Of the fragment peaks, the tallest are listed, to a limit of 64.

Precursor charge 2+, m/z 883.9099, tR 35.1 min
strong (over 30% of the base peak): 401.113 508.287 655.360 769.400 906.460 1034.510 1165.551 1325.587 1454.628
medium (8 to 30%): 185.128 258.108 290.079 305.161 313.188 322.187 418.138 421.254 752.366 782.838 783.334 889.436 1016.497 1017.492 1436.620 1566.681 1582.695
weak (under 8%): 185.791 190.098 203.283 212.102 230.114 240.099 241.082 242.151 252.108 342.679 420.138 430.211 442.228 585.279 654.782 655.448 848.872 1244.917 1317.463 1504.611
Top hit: ALQEC(cam)MQHNFSVFR, probability 99%
Mods: carbamidomethylation on C5
Molecular formula: C76H115N23O22S2
Intensity explained: 87%
Cleavages seen: 11 of 13
Order taken from the database: A1-L2, F13-R14
Matched peaks: 185.128 = b2+, 230.114 = internal-QE-CO, 240.099 = internal-QE-H2O, 242.151 = internal-LQ, 252.108 = internal-HN, 258.108 = internal-QE, 290.079 = internal-EC(cam), 305.161 = y2-NH3+, 313.188 = b3+, 322.187 = y2+, 418.138 = internal-QEC(cam), 420.138 = internal-C(cam)MQ, 421.254 = y3+, 442.228 = b4+, 508.287 = y4+, 654.782 = y10-NH3++, 655.360 = y5+, 752.366 = y6-NH3+, 769.400 = y6+, 782.838 = y12-H2O++, 783.334 = y12-NH3++, 889.436 = y7-NH3+, 906.460 = y7+, 1016.497 = y8-H2O+, 1017.492 = y8-NH3+, 1034.510 = y8+, 1165.551 = y9+, 1325.587 = y10+, 1436.620 = y11-H2O+, 1454.628 = y11+, 1582.695 = y12+

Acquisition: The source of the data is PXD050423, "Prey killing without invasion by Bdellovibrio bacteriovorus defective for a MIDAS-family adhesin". Sample details: organism: Escherichia coli prey with Bdellovibrio bacteriovorus predator; strain: B. bacteriovorus HD100 Δbd0875 on E. coli S17-1; material: empty bdelloplasts enriched by Percoll gradient; genotype: predator deletion of bd0875 (MIDAS adhesin). Protein cleavage by trypsin. How were the spectra acquired? On Q Exactive, using HCD.